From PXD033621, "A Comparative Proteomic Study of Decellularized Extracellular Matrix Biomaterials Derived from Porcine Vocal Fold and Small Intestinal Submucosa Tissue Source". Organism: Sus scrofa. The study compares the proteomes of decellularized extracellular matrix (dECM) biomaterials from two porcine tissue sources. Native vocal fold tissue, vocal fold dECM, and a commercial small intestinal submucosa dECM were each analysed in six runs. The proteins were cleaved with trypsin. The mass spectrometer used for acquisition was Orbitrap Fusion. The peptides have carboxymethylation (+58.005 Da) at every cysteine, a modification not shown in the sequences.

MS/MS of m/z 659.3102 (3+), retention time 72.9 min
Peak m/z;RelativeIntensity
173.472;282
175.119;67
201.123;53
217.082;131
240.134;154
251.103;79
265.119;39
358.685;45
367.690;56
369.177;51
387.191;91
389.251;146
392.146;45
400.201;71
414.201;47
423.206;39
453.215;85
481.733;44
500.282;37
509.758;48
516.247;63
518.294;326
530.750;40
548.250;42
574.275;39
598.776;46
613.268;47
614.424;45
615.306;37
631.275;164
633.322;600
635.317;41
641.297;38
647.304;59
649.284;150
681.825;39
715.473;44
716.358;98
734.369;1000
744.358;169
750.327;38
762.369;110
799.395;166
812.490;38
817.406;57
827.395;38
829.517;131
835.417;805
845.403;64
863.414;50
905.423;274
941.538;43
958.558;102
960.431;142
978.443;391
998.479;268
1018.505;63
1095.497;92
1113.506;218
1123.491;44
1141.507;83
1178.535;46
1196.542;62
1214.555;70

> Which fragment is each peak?
734.37	y(6)
835.42	y(7)
633.32	y(5)
978.44	b(8)
518.29	y(4)
998.48	y(8)
1113.51	y(9)
744.36	b(6)-H2O
631.28	b(5)-H2O
240.13	b(2)-H2O
649.28	b(5)
389.25	y(3)
960.43	b(8)-H2O
217.08	int. TD
762.37	b(6)
716.36	y(6)-H2O
1095.50	y(9)-H2O
387.19	b(3)
1141.51	b(9)
1214.56	y(10)
175.12	y(1)
845.40	b(7)-H2O
516.25	b(4)-H2O
1196.54	y(10)-H2O
817.41	y(7)-H2O
367.69	y(6)++
369.18	b(3)-H2O
863.41	b(7)
613.27	b(10)-NH3++
598.78	y(10)-H2O++
392.15	int. EFD
358.69	y(6)-H2O++
1123.49	b(9)-H2O
548.25	y(9)-H2O++
423.21	b(7)-H2O++
265.12	int. YT
615.31	y(5)-H2O
500.28	y(4)-H2O

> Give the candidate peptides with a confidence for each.
EKEFDITDYTTDETLR
Est. probability: 99%
Apparently also in the isolation window: RPPGGPGGGGDLENTLQLIK (3+, m/z 659.36): y(5) 614.42, y(6) 715.47, y(7) 829.52, b(11) 905.42, y(8) 958.56, b(12) 1018.51